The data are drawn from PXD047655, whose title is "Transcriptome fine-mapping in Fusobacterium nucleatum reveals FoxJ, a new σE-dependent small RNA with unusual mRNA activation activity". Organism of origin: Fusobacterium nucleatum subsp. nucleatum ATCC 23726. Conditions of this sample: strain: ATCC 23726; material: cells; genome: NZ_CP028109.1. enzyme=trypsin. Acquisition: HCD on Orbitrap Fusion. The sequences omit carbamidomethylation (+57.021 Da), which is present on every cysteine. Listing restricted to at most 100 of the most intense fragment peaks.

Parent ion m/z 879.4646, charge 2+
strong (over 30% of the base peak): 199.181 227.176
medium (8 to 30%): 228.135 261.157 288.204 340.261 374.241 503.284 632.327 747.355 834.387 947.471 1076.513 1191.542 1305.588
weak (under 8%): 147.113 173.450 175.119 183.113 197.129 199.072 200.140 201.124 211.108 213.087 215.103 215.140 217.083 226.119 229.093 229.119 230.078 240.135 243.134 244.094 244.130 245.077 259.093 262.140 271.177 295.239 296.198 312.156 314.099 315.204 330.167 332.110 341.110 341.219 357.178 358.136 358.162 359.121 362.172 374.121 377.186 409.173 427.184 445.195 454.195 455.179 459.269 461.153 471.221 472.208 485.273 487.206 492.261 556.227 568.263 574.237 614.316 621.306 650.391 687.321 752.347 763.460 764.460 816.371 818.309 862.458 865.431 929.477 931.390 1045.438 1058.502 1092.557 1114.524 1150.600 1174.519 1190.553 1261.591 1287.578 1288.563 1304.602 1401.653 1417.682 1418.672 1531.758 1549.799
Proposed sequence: IIILNDELSDEELNK, probability 0.99
PTMs: none
Calculated monoisotopic mass: 1756.9095 Da
Intensity explained: 74%
Bonds covered: 13 of 14
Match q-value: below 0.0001
Assignments: {"y1": 147.113, "LS-H2O internal": 183.113, "a2": 199.181, "LN-CO internal": 200.140, "LS internal": 201.124, "EL-CO internal": 215.140, "DE-CO internal": 217.083, "b2": 227.176, "LN internal": 228.135, "ND internal": 230.078, "EL internal": 243.134, "y2-NH3": 244.130, "DE internal": 245.077, "EE internal": 259.093, "y2": 261.157, "ELS-H2O internal": 312.156, "SDE-H2O internal": 314.099, "ELS internal": 330.167, "SDE internal": 332.110, "b3": 340.261, "NDE-H2O internal": 341.110, "ILN internal": 341.219, "ELN internal": 357.178, "DEL internal": 358.162, "NDE internal": 359.121, "DEE internal": 374.121, "y3": 374.241, "DELS internal": 445.195, "SDEE internal": 461.153, "LNDE internal": 472.208, "y4-H2O": 485.273, "DEEL internal": 487.206, "y4": 503.284, "y5-H2O": 614.316, "y5": 632.327, "y6": 747.355, "y7-H2O": 816.371, "y7": 834.387, "y8": 947.471, "y9-H2O": 1058.502, "y9": 1076.513, "y10-NH3": 1174.519, "y10": 1191.542, "y11-H2O": 1287.578, "y11-NH3": 1288.563, "y11": 1305.588, "y12-NH3": 1401.653, "y12": 1418.672, "y13": 1531.758}